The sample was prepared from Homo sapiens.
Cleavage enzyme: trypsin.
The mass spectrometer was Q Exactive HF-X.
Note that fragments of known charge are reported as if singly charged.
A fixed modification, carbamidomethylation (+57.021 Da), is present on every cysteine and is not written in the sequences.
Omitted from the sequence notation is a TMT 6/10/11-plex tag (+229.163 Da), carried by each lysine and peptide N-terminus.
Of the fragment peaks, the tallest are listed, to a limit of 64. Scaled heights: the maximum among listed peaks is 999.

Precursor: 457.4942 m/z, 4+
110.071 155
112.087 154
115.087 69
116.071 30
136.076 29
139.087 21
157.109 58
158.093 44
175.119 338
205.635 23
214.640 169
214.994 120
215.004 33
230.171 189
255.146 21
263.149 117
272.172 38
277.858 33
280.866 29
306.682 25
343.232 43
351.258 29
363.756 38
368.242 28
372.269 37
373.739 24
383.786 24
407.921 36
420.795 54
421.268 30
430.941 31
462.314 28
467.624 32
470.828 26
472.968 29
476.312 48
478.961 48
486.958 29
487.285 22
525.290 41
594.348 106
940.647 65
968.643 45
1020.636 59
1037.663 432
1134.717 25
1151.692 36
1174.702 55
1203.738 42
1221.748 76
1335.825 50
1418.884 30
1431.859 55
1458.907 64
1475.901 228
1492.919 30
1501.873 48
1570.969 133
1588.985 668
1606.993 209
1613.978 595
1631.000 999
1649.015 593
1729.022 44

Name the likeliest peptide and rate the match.
KRPQS(ph)PS(ph)PRR
Confidence: 99%
Also possible: none

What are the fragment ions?
175.119 -> y(1), 214.640 -> y(3)++, 372.269 -> b(2)++, 420.795 -> b(3)++, 280.866 -> b(3)+++, 968.643 -> b(4), 157.109 -> y(1)-H2O, 158.093 -> y(1)-NH3, 594.348 -> y(5)-H3PO4, 363.756 -> b(2)-NH3++, 476.312 -> b(4)-NH3++, 1037.663 -> b(5)-H3PO4, 1134.717 -> b(6)-H3PO4, 940.647 -> a(4), 112.087 -> imm R-NH3, 230.171 -> tag ion

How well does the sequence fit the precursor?
Calculation gives m/z 457.4944, hence an error of -0.3 ppm.